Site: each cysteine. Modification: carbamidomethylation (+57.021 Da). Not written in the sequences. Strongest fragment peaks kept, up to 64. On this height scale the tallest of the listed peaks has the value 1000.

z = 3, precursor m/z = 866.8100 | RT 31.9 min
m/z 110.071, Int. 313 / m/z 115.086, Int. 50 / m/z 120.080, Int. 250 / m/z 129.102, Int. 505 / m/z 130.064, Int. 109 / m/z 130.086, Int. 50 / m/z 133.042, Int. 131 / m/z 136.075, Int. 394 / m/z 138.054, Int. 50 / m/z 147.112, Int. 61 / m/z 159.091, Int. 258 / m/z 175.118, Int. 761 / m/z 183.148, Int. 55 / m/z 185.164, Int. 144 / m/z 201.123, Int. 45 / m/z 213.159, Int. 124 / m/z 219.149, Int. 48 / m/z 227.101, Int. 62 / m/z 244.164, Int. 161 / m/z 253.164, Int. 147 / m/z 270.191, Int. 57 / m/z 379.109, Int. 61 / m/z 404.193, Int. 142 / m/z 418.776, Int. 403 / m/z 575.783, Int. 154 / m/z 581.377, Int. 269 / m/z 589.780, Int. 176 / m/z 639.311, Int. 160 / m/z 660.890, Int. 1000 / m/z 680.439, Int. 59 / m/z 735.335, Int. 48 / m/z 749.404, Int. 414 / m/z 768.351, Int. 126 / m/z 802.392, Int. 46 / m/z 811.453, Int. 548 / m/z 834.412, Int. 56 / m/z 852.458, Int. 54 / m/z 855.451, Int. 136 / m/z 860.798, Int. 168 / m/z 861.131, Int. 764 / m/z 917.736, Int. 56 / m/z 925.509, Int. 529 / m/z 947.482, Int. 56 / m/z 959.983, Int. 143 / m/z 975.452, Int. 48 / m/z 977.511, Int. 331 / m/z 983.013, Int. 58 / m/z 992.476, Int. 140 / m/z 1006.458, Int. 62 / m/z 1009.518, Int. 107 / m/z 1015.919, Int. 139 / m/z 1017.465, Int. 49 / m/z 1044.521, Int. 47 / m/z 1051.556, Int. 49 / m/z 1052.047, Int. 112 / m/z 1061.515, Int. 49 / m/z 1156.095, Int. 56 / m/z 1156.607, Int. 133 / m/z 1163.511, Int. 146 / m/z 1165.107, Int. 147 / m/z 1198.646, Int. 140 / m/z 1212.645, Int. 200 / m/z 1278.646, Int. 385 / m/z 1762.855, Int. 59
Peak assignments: 110.071 (Imm-H), 175.118 (y1), 185.164 (VI-CO internal), 213.159 (VI internal), 253.164 (b2-NH3), 270.191 (b2), 418.776 (y7 2+), 581.377 (y5), 660.890 (y11 2+), 680.439 (y6), 749.404 (b6), 811.453 (y14 2+), 860.798 (precursor-H2O 3+), 861.131 (precursor-NH3 3+), 925.509 (y16 2+), 959.983 (b16 2+), 977.511 (b8), 983.013 (y17 2+), 1009.518 (b17 2+), 1051.556 (y18 2+), 1156.095 (b20 2+), 1156.607 (y20-NH3 2+), 1165.107 (y20 2+), 1212.645 (b21 2+), 1278.646 (b11), 1762.855 (b15)
Candidate sequences: {"LRNLHDLDVSDNQLERVPPVIR": "almost certain, 99%"}
Precursor mass error: +1.7 ppm
Backbone bonds with an ion: 11 of 21
Organism: Homo sapiens
Precursor neutral mass: 2597.408 Da

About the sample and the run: This one is from Homo sapiens. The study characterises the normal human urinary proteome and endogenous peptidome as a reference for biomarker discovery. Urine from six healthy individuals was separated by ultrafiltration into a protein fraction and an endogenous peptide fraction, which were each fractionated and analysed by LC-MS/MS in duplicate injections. Sample details: material: urine; clinical group: healthy; extract: protein fraction (ultrafiltration retentate, digested); fraction: fraction 7-9; method: LC-MS/MS, Q Exactive. The data were collected using HCD fragmentation.